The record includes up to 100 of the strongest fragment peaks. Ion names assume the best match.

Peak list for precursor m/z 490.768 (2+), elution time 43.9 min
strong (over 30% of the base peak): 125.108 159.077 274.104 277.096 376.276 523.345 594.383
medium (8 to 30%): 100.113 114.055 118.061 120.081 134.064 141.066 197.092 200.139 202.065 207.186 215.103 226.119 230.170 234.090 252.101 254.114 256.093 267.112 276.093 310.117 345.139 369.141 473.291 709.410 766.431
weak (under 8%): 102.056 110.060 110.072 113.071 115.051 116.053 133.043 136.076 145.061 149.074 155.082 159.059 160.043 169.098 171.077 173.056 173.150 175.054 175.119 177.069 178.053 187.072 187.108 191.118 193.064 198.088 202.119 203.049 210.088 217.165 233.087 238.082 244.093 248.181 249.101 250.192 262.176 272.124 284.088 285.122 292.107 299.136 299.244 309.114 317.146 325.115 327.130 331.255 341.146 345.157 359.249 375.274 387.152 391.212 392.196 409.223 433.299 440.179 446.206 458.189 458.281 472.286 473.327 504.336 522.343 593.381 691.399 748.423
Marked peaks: y1 (376.28) | y2 (523.35) | y3 (594.38) | y4 (709.41) | y5 (766.43) | b1 (114.06) | b2 (215.10) | b3 (272.12) | b4 (387.15) | b5 (458.19) | y1-NH3 (359.25) | y4-H2O (691.40) | y5-H2O (748.42) | b2-H2O (197.09) | b3-H2O (254.11) | b4-H2O (369.14) | b5-H2O (440.18) | a2 (187.11) | internal GDA (244.09) | internal TGD-H2O (256.09) | internal TGD (274.10) | internal TGDA (345.14) | imm(F) (120.08) | cleaved tag (230.17)
Sequences that fit:
1. (+42.01)-ATGDAFK(+229.16): confident
Mods: acetylation on the N-terminus and a TMT 6/10/11-plex tag on K7 | Molecular formula: C41[13C]4H70N9[15N]O14 | Share of listed intensity explained: 51% | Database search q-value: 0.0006 | Protein match: Zgc:101858 (zgc:101858, A0A669CWE1) | Location: 2-8 | Organism: Oreochromis niloticus

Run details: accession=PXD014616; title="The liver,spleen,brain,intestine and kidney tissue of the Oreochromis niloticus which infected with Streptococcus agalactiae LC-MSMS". Sampled organism(s): Oreochromis niloticus niloticus. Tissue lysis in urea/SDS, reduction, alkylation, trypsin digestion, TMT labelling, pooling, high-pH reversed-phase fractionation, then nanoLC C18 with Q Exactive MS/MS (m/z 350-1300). The sample: fraction: 5. Proteins were subjected to digestion with trypsin. Data were collected with HCD fragmentation on Q Exactive.